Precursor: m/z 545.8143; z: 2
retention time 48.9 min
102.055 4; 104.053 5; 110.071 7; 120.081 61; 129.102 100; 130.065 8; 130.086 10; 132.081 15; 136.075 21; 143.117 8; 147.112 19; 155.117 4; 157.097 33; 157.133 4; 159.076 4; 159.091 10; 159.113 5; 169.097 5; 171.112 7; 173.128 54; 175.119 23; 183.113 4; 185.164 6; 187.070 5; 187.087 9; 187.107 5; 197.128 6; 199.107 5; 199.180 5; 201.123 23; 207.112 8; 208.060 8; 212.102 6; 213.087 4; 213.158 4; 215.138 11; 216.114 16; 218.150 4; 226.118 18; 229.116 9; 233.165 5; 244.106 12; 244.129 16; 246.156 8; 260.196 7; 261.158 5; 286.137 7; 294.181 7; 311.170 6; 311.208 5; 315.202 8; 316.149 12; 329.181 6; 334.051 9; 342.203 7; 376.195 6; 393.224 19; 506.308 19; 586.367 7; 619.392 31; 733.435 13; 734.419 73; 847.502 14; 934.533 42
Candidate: GVSIDLLFAR 99%
Mods: none
Theoretical neutral mass: 1089.6182 Da
Precursor error: -3.8 ppm
Explained intensity: 66%
Backbone bonds with an ion: 8 of 9
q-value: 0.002
Fragment assignments: 175.12 -> y1 | 246.16 -> y2 | 393.22 -> y3 | 506.31 -> y4 | 619.39 -> y5 | 734.42 -> y6 | 847.50 -> y7 | 934.53 -> y8 | 157.10 -> b2 | 244.13 -> b3 | 376.20 -> y3-17 | 226.12 -> b3-18 | 129.10 -> a2 | 159.11 -> int VS-28 | 169.10 -> int VS-18 | 173.13 -> int SI-28 | 183.11 -> int SI-18 | 187.11 -> int VS | 201.12 -> int SI | 229.12 -> int ID | 233.17 -> int LF-28 | 261.16 -> int LF | 316.15 -> int SID | 342.20 -> int IDL | 120.08 -> immonium F

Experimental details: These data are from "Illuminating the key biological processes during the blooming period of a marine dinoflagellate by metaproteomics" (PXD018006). Sample origin: Prorocentrum donghaiense. Recorded for this sample: material: cells (field phytoplankton); setting: coastal sea, dinoflagellate bloom area; extract: tryptic peptides, high-pH reversed-phase fraction. The protein sample was treated with trypsin for digestion. Run on Q Exactive HF, fragmented with HCD.